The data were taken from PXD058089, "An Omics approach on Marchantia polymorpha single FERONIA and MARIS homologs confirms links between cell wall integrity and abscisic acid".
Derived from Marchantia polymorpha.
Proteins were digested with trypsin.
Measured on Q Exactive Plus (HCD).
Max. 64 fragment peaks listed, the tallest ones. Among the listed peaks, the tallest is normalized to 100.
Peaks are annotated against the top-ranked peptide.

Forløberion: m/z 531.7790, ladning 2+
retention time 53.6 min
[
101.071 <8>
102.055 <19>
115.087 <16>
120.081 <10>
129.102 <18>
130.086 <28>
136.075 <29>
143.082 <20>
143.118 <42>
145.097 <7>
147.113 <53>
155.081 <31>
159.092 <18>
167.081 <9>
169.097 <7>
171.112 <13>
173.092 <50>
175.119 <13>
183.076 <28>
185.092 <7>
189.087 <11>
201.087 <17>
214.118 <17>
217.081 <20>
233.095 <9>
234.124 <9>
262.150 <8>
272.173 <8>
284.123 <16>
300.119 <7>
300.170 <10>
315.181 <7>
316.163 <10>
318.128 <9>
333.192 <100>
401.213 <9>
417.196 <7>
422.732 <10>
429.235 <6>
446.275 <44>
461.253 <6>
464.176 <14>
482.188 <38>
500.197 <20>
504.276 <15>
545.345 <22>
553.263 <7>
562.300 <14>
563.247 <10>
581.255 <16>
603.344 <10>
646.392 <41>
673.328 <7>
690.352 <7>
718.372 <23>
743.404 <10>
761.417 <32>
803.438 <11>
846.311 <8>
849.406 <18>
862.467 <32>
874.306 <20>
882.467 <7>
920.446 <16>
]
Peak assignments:
147.113,y1 +K
333.192,y2 +W
446.275,y3 +I
545.345,y4 +V
646.392,y5 +T
761.417,y6 +D
862.467,y7 +T
201.087,b2 +EA
129.102,y1-H2O
130.086,y1-NH3
315.181,y2-H2O
316.163,y2-NH3
743.404,y6-H2O
422.732,y7-H2O^2
183.076,b2-H2O
284.123,b3-H2O
500.197,b5-H2O
102.055,a1
173.092,a2
189.087,internal TD-CO
217.081,internal TD
272.173,internal IW-CO
300.119,internal TDT-H2O
300.170,internal IW
318.128,internal TDT
417.196,internal TDTV
429.235,internal DTVI
159.092,Imm-W
Match: EATDTVIWK, high
Modifications: none; Calculated monoisotopic mass: 1061.5393 Da; Share of listed intensity explained: 56%; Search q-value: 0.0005; Measured neutral mass: 1061.543 Da; Order not fixed by the main ion series: E1-A2